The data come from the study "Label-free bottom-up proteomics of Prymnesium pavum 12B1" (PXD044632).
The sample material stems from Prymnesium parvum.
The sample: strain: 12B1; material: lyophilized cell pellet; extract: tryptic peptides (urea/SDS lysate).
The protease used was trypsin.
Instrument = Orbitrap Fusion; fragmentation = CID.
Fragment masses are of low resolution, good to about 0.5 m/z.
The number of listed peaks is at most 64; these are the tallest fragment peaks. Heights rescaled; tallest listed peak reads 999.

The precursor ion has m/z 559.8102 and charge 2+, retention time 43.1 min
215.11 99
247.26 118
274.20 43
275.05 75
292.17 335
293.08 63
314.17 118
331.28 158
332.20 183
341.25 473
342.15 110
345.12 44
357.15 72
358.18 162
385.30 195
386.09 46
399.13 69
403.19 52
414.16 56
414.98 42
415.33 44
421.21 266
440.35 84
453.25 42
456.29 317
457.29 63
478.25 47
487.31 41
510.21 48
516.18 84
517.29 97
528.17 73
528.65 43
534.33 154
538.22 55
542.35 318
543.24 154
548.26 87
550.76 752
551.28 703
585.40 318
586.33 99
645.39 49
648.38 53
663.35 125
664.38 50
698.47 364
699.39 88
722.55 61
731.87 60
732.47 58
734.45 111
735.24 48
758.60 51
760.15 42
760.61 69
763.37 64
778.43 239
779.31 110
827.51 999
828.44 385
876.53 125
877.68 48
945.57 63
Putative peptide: YKELEAPLR [near certain, 99%]
Modified residues: none; Calculated monoisotopic mass: 1117.6132 Da; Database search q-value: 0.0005; Protein: PsbP C-terminal domain-containing protein (AB1Y20_006732, A0AB34IZ79); Taxon: Prymnesium parvum
Annotated peaks:
215.11 99 none
247.26 118 none
274.20 43 b2-H2O
275.05 75 none
292.17 335 b2
293.08 63 none
314.17 118 none
331.28 158 none
332.20 183 b5++
341.25 473 none
342.15 110 none
345.12 44 none
357.15 72 none
358.18 162 none
385.30 195 y3
386.09 46 none
399.13 69 none
403.19 52 b3-H2O
414.16 56 none
414.98 42 none
415.33 44 none
421.21 266 b3
440.35 84 none
453.25 42 none
456.29 317 y4
457.29 63 y4 13C
478.25 47 none
487.31 41 none
510.21 48 none
516.18 84 none
517.29 97 b4-NH3
528.17 73 none
528.65 43 none
534.33 154 b4
538.22 55 none
542.35 318 none
543.24 154 none
548.26 87 none
550.76 752 parent-H2O++
551.28 703 none
585.40 318 y5
586.33 99 y5 13C
645.39 49 b5-H2O
648.38 53 none
663.35 125 b5
664.38 50 b5 13C
698.47 364 y6
699.39 88 y6 13C
722.55 61 none
731.87 60 none
732.47 58 none
734.45 111 b6
735.24 48 none
758.60 51 none
760.15 42 none
760.61 69 none
763.37 64 none
778.43 239 none
779.31 110 none
827.51 999 y7
828.44 385 y7 13C
876.53 125 none
877.68 48 none
945.57 63 none